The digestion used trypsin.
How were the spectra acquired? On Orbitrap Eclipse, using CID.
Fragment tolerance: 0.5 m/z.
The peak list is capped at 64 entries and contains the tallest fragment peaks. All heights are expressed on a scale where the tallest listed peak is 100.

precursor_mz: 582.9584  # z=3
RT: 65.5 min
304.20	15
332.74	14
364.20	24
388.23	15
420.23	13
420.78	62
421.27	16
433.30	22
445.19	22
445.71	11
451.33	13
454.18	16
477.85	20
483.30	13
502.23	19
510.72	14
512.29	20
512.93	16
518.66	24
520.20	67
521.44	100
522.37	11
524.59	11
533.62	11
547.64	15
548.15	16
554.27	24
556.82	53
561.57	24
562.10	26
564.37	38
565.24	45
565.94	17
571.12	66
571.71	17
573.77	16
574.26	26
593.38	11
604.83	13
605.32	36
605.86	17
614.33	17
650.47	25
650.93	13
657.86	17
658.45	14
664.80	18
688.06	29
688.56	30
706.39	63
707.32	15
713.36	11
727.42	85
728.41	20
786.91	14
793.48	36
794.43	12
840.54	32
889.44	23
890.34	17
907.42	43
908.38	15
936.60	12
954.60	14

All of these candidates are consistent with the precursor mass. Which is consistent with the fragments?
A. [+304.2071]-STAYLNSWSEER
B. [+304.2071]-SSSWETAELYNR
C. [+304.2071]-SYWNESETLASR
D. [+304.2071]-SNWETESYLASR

A fits best.

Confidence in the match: 0.99
Labelled peaks: 521.44 [b7++]; 727.42 [b4]; 520.20 [y4]; 706.39 [y5]; 907.42 [y7]; 564.37 [b3]; 793.48 [y6]; 605.32 [b8-H2O++]; 840.54 [b5]; 433.30 [y3]; 477.85 [b6++]; 728.41 [b4 M+1]; 614.33 [b8++]; 657.86 [b9++]; 454.18 [y7++]; 707.32 [y5 M+1]; 304.20 [y2]; 908.38 [y7 M+1]; 954.60 [b6]; 786.91 [b11++]; 510.72 [y8++]; 794.43 [y6 M+1]; 936.60 [b6-H2O]